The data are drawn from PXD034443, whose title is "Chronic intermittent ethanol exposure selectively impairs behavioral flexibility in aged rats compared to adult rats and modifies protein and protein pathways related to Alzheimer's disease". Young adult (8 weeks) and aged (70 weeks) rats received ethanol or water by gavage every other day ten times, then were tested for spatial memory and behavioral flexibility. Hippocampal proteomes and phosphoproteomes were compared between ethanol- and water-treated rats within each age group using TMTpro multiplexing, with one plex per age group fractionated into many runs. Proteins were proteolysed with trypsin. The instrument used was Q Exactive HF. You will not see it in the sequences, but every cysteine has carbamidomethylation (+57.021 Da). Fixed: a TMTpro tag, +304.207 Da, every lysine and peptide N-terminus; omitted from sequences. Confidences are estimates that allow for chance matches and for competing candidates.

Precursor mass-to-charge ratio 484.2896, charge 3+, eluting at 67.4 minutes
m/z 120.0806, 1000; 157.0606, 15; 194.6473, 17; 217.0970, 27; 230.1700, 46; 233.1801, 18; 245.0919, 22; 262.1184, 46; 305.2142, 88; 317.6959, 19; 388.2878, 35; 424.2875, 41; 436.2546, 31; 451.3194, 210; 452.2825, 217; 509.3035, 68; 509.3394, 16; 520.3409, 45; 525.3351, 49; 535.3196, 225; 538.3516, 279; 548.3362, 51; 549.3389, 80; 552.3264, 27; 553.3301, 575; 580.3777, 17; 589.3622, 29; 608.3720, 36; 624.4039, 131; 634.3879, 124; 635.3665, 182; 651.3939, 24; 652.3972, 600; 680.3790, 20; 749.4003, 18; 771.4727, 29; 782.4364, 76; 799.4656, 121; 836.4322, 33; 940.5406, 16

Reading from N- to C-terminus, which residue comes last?
The residue is lysine (K).

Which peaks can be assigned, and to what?
451.3194  y1 +K
538.3516  y2 +S
452.2825  b1 +F
553.3301  b2 +T
652.3972  b3 +V
799.4656  b4 +F
520.3409  y2-18
635.3665  y3-17
317.6959  y3-18^2
782.4364  y4-17
535.3196  b2-18
634.3879  b3-18
424.2875  a1
525.3351  a2
624.4039  a3
771.4727  a4
262.1184  FN internal
120.0806  Imm-F
305.2142  cleaved tag

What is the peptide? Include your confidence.
FTVFNSK - confident

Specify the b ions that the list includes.
b1, b2, b3 and b4.